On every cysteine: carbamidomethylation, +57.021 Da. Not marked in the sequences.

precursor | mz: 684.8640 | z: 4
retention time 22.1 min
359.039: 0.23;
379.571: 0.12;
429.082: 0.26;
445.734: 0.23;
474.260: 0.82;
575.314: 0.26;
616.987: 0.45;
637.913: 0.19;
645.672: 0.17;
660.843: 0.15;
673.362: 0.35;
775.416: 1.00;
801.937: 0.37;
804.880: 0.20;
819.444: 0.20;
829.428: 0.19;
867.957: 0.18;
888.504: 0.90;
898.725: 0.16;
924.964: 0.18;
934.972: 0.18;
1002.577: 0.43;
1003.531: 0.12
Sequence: SSKSTKVGDIMTEENKLITVTPETK - highly likely
Mods: none
Chemical formula: C116H202N30O43S
Calculated mass: 2735.4263 Da
Intensity explained: 59%
Bonds covered: 7 of 24
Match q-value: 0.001
Neutral mass: 2735.427 Da
Stretches of unproven order: S1-G8, T12-L17, I18-V20, P22-K25
Fragment ions:
| m/z | ion |
|---|---|
| 445.734 | b9^2+ |
| 474.260 | y4 |
| 575.314 | y5 |
| 616.987 | b17^3+ |
| 775.416 | b8 |
| 801.937 | y14^2+ |
| 888.504 | y8 |
| 924.964 | b17^2+ |
| 1003.531 | b10 |

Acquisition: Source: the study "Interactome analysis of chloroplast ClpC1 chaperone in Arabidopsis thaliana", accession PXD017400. Organism: Arabidopsis thaliana. Strep-Tactin XT affinity purification, SDS-PAGE, 6 gel slices per lane, in-gel trypsin digestion, nanoLC C18 100 min gradient, Q Exactive data-dependent MS/MS. Recorded for this sample: material: rosette leaf, StrepTactin affinity eluate. enzyme=trypsin. These spectra were measured on Q Exactive.